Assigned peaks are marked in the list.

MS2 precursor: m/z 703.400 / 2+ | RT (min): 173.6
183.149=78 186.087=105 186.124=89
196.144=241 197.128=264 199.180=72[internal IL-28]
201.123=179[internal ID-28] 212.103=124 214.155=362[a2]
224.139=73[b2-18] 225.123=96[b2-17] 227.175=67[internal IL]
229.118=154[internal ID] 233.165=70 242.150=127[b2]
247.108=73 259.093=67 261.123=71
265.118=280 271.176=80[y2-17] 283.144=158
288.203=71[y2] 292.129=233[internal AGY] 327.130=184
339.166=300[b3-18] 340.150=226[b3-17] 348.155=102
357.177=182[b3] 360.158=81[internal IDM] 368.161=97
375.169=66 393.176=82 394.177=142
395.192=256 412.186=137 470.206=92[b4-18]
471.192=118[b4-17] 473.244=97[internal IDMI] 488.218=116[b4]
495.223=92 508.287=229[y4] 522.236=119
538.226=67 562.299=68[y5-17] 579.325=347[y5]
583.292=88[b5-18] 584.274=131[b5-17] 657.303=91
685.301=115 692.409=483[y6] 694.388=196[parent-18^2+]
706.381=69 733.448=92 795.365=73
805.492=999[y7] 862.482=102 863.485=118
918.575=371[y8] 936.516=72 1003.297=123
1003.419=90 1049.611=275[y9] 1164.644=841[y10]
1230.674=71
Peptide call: QIDMILLAGYLR, probability 0.99
Modifications: none | Monoisotopic mass: 1404.7799 Da | Source protein: Phosphoribosylglycinamide formyltransferase (purN, Q8KFK7) | Position in protein: 84-95 | Species: Chlorobaculum tepidum | Measured neutral mass: 1404.785 Da | Order taken from the database: Q1-I2, G9-Y10, L11-R12

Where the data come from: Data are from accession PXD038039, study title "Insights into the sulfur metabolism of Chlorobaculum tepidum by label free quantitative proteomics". Taxonomy: Chlorobaculum tepidum TLS. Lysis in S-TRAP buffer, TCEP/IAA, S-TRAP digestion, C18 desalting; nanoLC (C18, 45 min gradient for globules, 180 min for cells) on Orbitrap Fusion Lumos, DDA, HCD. Proteolysis was carried out with trypsin. Fragmentation = HCD.